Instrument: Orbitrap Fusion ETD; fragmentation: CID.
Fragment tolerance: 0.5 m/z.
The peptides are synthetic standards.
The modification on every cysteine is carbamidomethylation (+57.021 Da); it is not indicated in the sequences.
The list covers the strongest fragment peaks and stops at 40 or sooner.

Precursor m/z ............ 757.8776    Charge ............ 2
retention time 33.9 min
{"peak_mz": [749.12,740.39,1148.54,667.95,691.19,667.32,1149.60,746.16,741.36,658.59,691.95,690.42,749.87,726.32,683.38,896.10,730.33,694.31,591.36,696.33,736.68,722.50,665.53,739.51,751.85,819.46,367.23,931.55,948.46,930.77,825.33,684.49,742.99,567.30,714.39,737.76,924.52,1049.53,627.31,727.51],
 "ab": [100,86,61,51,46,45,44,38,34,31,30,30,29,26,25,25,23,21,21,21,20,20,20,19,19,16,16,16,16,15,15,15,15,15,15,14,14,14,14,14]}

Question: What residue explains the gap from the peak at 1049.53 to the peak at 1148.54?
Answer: Difference 99.01, in line with valine (V) (residue mass 99.07).

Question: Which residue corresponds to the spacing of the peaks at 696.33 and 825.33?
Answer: The observed gap, 129.00, agrees with the residue mass of glutamate (E), 129.04.

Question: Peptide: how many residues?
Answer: Length: 13 residues.

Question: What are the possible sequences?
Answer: {"GRTYIVEETVGQY": "very strong"}

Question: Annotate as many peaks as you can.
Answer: {"y3": 367.23, "y5": 567.30, "b5": 591.36, "b12²⁺": 667.32, "b6": 690.42, "y6": 696.33, "prec-H2O²⁺": 749.12, "b7": 819.46, "y7": 825.33, "y8": 924.52, "b8-NH3": 931.55, "b8": 948.46, "b9": 1049.53, "b10": 1148.54, "b10 M+1": 1149.60}

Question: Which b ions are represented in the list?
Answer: b5, b6, b7, b8, b9, b10 and b12.

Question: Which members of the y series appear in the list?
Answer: y3, y5, y6, y7 and y8.